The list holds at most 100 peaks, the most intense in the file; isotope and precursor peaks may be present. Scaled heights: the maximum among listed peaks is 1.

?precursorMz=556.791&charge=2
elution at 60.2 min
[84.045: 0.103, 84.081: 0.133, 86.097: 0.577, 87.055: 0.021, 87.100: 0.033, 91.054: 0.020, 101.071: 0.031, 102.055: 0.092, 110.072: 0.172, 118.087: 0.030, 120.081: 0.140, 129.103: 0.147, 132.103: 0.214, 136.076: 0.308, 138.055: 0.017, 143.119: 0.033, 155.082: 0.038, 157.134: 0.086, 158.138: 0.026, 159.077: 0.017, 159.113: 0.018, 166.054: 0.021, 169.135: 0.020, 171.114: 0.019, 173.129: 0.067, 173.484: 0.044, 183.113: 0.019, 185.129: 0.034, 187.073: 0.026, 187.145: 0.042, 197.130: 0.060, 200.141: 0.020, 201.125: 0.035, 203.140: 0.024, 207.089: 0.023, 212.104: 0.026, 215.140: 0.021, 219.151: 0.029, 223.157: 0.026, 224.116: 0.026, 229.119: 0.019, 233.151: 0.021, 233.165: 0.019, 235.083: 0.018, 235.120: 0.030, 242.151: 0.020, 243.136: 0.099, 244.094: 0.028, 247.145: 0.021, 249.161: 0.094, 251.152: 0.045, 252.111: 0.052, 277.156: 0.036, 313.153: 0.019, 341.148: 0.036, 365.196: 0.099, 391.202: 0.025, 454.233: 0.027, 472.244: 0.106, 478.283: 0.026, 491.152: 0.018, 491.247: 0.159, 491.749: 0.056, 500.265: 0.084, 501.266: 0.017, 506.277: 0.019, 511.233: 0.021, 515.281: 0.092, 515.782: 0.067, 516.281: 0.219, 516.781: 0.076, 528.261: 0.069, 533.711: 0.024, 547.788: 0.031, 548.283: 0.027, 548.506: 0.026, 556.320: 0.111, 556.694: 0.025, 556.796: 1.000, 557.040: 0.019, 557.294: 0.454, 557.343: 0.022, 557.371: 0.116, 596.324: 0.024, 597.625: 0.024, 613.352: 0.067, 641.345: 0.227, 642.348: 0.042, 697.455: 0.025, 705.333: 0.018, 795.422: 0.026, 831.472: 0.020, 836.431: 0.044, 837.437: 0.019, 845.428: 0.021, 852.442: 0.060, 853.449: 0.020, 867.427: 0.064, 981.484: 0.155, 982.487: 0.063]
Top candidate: YLNHLPGGEL, probability 99%
Share of listed intensity explained: 68%
Bonds covered: 7 of 9
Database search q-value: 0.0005
Protein match: Transmembrane protein 101 (TMEM101, Q96IK0)
Position in protein: 169-178
Precursor neutral mass: 1111.567 Da
Residues the ladder does not order: Y1-L2, P6-G7
Fragment ions: 84.045 is immonium E-H2O | 86.097 is immonium L/I | 87.055 is immonium N | 87.100 is immonium L/I M+1 | 102.055 is immonium E | 110.072 is immonium H | 132.103 is y1 | 136.076 is immonium Y | 155.082 is int PG | 159.077 is int GE-CO | 187.073 is int GE | 212.104 is int PGG | 223.157 is int HL-CO | 224.116 is int NH-CO | 243.136 is y2-H2O | 244.094 is int GGE | 249.161 is a2 | 251.152 is int HL | 252.111 is int NH | 277.156 is b2 | 341.148 is int PGGE | 365.196 is int LNH | 391.202 is b3 | 454.233 is y5-H2O | 472.244 is y5 | 478.283 is int LNHL | 491.247 is b9^2 | 491.749 is b9^2 M+1 | 500.265 is a4 | 501.266 is a4 M+1 | 511.233 is b4-NH3 | 528.261 is b4 | 547.788 is parent-H2O^2 | 556.796 is parent^2 | 557.294 is parent^2 M+1 | 613.352 is a5 | 641.345 is b5 | 642.348 is b5 M+1 | 795.422 is b7 | 836.431 is y8 | 837.437 is y8 M+1 | 852.442 is b8 | 853.449 is b8 M+1 | 981.484 is b9 | 982.487 is b9 M+1

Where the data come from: The biological material was derived from Homo sapiens. Sample conditions: run type: fraction series; strain: SK-N-MC expressing HLA-A*02:01; material: cells; health: Ewing sarcoma; treatment: interferon gamma; dose: 100 IU/mL; time: 24 h; extract: HLA class I peptides (bb7.2 immunoprecipitation); fraction: 10. Data were acquired on peptides that had not been treated with a protease. Fragmentation was carried out by HCD, with Orbitrap Fusion as the instrument.